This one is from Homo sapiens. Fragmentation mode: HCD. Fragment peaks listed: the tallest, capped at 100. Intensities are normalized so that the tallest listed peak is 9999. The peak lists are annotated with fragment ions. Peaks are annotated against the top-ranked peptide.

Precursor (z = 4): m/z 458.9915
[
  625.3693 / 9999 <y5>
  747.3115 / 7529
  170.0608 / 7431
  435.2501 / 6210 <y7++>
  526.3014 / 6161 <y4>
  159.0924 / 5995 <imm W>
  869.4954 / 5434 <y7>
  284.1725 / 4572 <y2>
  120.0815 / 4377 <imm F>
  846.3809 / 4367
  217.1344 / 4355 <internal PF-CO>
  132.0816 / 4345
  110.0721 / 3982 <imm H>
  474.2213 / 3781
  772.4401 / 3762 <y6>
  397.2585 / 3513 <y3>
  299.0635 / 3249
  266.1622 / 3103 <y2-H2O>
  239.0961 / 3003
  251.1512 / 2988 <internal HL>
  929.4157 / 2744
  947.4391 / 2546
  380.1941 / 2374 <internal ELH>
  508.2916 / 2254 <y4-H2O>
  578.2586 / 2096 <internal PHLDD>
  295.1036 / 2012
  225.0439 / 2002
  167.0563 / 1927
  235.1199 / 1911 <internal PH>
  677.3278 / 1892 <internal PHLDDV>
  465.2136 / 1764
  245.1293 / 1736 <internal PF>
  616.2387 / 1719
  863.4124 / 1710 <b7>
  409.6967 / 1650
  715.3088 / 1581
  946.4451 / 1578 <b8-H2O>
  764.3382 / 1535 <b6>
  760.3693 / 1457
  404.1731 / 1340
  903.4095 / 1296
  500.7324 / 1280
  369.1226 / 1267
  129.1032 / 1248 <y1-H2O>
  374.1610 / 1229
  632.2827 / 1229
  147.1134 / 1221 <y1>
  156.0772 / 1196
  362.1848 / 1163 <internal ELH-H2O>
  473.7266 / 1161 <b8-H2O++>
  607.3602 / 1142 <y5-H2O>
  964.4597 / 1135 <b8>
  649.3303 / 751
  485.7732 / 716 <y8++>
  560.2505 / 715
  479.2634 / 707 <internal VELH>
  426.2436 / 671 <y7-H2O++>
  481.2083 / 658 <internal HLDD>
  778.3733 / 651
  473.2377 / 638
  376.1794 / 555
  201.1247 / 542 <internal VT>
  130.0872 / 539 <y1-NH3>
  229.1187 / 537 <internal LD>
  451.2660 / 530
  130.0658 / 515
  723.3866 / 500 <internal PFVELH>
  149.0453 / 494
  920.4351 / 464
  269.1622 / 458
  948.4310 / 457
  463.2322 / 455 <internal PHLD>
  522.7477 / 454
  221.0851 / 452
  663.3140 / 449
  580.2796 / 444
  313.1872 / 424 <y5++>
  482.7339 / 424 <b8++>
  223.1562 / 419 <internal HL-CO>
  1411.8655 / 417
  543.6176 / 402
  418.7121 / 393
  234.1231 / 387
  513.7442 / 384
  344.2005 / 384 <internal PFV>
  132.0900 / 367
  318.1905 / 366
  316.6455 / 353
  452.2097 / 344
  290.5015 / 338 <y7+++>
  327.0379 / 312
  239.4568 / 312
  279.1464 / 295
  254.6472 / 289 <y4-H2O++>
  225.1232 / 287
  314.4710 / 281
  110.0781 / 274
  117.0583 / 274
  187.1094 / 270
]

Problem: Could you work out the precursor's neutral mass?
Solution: A neutral mass of 1831.937 Da follows from (m/z − 1.00728) × 4.

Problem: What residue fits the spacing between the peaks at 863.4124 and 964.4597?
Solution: The spacing comes out at 101.0473. That corresponds to threonine (T), residue mass 101.0477.

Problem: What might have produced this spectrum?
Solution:
* WPHLDDVTPFVELHK [0.99]

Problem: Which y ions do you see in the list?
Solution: y1, y2, y3, y4, y5, y6, y7 and y8.

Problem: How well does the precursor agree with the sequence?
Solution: The deviation from the calculated m/z of 458.9887 is +6.1 ppm.